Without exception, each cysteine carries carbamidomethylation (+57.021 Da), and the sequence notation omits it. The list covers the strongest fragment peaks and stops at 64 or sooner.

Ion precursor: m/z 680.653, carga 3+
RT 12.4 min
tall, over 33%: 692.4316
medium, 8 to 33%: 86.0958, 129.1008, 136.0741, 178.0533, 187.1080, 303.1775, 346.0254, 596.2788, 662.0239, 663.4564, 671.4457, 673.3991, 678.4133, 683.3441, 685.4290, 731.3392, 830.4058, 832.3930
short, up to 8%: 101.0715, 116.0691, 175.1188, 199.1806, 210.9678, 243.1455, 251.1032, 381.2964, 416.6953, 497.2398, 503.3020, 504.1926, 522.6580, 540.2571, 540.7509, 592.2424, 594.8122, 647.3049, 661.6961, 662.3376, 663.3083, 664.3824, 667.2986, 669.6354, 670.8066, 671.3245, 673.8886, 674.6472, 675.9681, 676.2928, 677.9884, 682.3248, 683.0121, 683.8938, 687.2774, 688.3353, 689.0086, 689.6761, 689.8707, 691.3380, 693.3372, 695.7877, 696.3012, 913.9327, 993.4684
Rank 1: DVCKVDLYSQTGQQDQR
Match confidence: 90%
Molecular formula: C83H134N26O32S
Calculated mass: 2038.9378 Da
Explained intensity: 25%
Cleavages seen: 7 of 16
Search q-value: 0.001
Source protein: A-kinase anchoring protein 4 (AKAP4, F6Y5Z4)
Observed mass: 2038.937 Da
Order taken from the database: D1-L7, G12-D15
Assigned peaks:
immonium L/I 86.10
immonium Q 101.07
immonium Y 136.07
y(1) 175.12
a(2) 187.11
y(2) 303.18
y(7)++ 416.70
b(8)++ 497.24
b(9)++ 540.75
b(10)-NH3++ 596.28
p-H2O+++ 674.65
y(6) 731.34
b(7) 830.41
y(7) 832.39
b(8) 993.47

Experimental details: The specimen is from Equus caballus. Sample details: material: spermatozoa; method: UHPLC-Q-TOF MS/MS, positive mode. Peptides were generated by digestion with trypsin. Fragmentation | CID.